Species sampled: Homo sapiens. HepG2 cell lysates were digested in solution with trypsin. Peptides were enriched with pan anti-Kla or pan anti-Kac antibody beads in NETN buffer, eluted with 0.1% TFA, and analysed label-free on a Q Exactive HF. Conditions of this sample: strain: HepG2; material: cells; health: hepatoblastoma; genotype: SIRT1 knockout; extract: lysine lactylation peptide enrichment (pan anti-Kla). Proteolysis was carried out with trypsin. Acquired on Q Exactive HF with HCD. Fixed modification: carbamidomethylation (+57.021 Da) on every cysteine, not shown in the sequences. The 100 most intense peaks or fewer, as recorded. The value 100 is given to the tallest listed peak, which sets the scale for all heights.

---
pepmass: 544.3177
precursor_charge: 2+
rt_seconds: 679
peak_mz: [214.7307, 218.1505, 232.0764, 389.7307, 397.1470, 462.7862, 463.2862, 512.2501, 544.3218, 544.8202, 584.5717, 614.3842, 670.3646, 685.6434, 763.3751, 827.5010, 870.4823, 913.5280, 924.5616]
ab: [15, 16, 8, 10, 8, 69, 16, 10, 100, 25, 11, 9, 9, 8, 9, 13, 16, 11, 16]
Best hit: YPGRPVK[Lactyl]AK, 0.90
Modifications: lactylation on K7 | Chemical formula: C50H82N14O13 | Mass error: +2.1 ppm | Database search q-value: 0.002 | Protein match: Uncharacterized protein KIAA1958 (KIAA1958, Q8N8K9) | Location: 102-110 | Neutral mass: 1086.621 Da
Peak annotations:
ion	m/z
y8²⁺	462.79
y8²⁺ isotope	463.29
y2	218.15
y8	924.56
b7	870.48
y7	827.50
y5	614.38
b6	670.36